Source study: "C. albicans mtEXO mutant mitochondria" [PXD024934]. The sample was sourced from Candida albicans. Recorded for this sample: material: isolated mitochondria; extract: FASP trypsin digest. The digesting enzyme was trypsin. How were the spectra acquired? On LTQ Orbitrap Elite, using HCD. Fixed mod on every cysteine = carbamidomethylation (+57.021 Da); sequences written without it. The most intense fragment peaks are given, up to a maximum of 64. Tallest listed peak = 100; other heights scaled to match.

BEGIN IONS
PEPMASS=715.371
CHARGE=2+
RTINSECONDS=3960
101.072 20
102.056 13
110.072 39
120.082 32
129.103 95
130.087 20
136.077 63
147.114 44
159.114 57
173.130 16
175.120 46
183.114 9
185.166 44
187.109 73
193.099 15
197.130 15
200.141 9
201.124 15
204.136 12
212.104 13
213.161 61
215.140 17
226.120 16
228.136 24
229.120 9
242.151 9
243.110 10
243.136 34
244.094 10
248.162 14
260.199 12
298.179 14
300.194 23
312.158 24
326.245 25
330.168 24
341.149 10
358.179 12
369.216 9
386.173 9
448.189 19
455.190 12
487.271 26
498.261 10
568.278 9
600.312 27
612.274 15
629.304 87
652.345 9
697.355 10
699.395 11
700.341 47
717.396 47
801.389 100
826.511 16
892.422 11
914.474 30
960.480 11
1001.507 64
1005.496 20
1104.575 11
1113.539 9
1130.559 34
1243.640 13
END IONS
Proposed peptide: SVLESITAPNNER, 99%
Modifications: none
Molecular formula: C59H100N18O23
Matched intensity: 40%
From protein: Nuclear cap-binding protein complex subunit 1 (GCR3, A0A1D8PEB4)
Neutral mass: 1428.727 Da
Order not shown by the fragments: S1-V2, P9-E12
Explained peaks: 801.389 is y7, 629.304 is y5, 187.109 is b2, 1001.507 is y9, 159.114 is a2, 700.341 is y6, 175.120 is y1, 1130.559 is y10, 914.474 is y8, 330.168 is int. LES, 312.158 is int. LES-18, 300.194 is b3, 612.274 is y5-17, 102.056 is imm E, 1243.640 is y11, 455.190 is int. PNNE, 498.261 is b5-18
Probable second peptide in the scan: VLLVLNNTTNSNK (2+, m/z 715.41): 147.114 is y1, 213.161 is b2, 326.245 is b3, 892.422 is y8, 1005.496 is y9, 1104.575 is y10